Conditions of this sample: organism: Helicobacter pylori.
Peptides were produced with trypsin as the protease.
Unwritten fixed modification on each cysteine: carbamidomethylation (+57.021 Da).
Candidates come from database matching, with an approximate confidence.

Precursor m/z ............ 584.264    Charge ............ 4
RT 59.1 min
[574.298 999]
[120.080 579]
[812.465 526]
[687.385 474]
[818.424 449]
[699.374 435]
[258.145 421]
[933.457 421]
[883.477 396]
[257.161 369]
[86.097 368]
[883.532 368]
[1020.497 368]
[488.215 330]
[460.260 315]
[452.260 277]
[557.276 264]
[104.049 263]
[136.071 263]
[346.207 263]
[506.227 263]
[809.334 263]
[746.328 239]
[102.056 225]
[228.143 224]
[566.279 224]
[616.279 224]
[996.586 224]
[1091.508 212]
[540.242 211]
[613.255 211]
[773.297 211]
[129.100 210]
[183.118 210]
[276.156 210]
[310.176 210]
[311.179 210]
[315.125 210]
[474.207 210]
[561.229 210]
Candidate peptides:
#1 NSCATFGAEFSAASDMINNAQK | 90%
Modifications: only the fixed ones | Elemental formula: C96H148N28O36S2 | Share of listed intensity explained: 49% | Bond coverage: 9 of 21 | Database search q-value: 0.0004 | Order taken from the database: N1-A8, E9-A12, A20-K22
Fragment matches:
* 86.097 = imm L/I
* 102.056 = imm E
* 120.080 = imm F
* 257.161 = y2-H2O
* 258.145 = y2-NH3
* 346.207 = y3
* 460.260 = y4
* 474.207 = DMIN internal
* 557.276 = y5-NH3
* 574.298 = y5
* 687.385 = y6
* 809.334 = b8
* 818.424 = y7
* 933.457 = y8
* 1020.497 = y9
* 1091.508 = y10